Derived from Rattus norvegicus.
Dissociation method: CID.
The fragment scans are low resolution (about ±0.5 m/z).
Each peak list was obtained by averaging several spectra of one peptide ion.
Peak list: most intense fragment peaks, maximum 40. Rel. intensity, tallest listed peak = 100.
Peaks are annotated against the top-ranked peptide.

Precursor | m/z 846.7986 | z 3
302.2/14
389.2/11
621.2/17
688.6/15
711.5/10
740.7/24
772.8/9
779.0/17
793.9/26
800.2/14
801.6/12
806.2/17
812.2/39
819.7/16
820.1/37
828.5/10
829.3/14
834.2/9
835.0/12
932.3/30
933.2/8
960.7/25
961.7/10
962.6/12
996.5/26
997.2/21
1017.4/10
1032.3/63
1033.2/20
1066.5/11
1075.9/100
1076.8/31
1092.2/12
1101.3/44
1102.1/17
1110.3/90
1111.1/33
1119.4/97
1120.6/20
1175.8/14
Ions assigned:
1075.9,b20^2+
1119.4,b21^2+
1110.3,b21-H2O^2+
1032.3,b19^2+
812.2,b23^3+
932.3,b17^2+
996.5,b9-H2O or b18^2+
621.2,b11^2+
779.0,b22^3+
688.6,b19^3+
302.2,y3
389.2,y4
1017.4,y10
Candidate sequences:
1) EHILPSLSHLLPALDLLEASSPVS (prob. 0.90)
Molecular formula: C115H188N28O36; Share of listed intensity explained: 52%; Cleavages seen: 8 of 23; Stretches of unproven order: E1-L11, P12-L14, D15-L17, E18-A19